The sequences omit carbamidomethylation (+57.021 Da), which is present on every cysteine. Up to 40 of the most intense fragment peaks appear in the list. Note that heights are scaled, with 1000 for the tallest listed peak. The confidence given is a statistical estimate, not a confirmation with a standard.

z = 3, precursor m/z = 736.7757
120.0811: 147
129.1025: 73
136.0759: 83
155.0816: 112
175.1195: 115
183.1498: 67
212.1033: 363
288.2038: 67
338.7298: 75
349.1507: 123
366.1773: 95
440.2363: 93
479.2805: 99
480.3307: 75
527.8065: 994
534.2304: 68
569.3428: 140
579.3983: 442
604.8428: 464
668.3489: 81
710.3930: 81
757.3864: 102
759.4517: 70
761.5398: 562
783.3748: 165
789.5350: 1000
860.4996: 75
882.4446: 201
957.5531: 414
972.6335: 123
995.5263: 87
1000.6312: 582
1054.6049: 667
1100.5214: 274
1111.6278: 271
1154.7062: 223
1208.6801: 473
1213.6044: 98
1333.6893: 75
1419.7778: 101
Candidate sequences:
1. RLPLVPIPNPGPPTSLVVWR | 99%
Chemical formula: C105H170N28O24 | Theoretical neutral mass: 2207.2943 Da | Matched intensity: 81% | Cleavages seen: 11 of 19 | Source protein: V-set and immunoglobulin domain-containing protein 10-like (VSIG10L, Q86VR7) | Protein positions: 208-227 | Taxon: Homo sapiens | Observed mass: 2207.305 Da
Assigned peaks: internal PG (155.0816) | y1 (175.1195) | internal PN (212.1033) | b6^2 (338.7298) | internal PNPG (366.1773) | y8^2 (479.2805) | b4 (480.3307) | y9^2 (527.8065) | b11-17^2 (569.3428) | b5 (579.3983) | y11^2 (604.8428) | y13^2 (710.3930) | y6 (759.4517) | a7 (761.5398) | b7 (789.5350) | y7 (860.4996) | y8 (957.5531) | a9 (972.6335) | b9 (1000.6312) | y9 (1054.6049) | y10 (1111.6278) | b11 (1154.7062) | y11 (1208.6801) | y13 (1419.7778)

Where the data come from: The sample is from Homo sapiens. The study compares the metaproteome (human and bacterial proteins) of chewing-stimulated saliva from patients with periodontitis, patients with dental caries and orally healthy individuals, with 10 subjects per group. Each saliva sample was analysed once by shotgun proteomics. Recorded for this sample: material: stimulated saliva; extract: LysC and trypsin digest; method: nano-LC C18 reversed phase, Q Exactive HF, top12 DDA HCD. Ion dissociation was performed by HCD.